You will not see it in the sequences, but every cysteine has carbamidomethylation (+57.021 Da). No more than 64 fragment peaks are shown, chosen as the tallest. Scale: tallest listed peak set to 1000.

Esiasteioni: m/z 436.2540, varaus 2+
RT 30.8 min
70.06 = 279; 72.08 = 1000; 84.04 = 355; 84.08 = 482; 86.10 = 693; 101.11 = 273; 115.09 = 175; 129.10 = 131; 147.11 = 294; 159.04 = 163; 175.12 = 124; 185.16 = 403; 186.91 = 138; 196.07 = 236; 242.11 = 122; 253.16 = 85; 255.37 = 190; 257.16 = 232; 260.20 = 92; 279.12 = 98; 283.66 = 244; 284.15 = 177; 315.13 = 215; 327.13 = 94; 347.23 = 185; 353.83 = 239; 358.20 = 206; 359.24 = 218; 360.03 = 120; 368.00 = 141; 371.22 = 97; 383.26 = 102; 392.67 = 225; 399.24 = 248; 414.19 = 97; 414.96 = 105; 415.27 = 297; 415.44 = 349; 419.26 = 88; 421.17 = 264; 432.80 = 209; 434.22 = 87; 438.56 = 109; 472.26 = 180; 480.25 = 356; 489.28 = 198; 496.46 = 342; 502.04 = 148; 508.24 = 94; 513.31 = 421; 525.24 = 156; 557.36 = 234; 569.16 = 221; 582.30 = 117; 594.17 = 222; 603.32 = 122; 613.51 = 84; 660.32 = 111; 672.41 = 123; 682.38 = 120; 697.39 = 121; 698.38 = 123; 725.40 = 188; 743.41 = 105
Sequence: [+43.0058]-DRPISLK
Confidence: 50%
Next best: none
Annotation: {"70.06": "imm P", "84.08": "imm K-NH3", "86.10": "imm L/I", "129.10": "y1-H2O+", "147.11": "y1+", "159.04": "b1+", "260.20": "y2+", "315.13": "b2+", "347.23": "y3+", "508.24": "b4-NH3+", "557.36": "y5+", "697.39": "a6+", "725.40": "b6+"}

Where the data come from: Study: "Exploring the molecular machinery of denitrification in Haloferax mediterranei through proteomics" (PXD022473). The specimen is from Haloferax mediterranei ATCC 33500. Conditions of this sample: strain: R-4 (ATCC 33500); material: membrane fraction (detergent micelles); genotype: wild type; treatment: anaerobic with 50 mM nitrate (denitrifying); time: 6 days anaerobic incubation; medium: 20% salt water with 0.5% yeast extract; extract: Triton X-100 solubilised membrane proteins; method: reversed-phase peptide LC, positive ESI QTOF, Auto MS/MS. The enzyme used for digestion was trypsin. Note that fragmentation was by CID.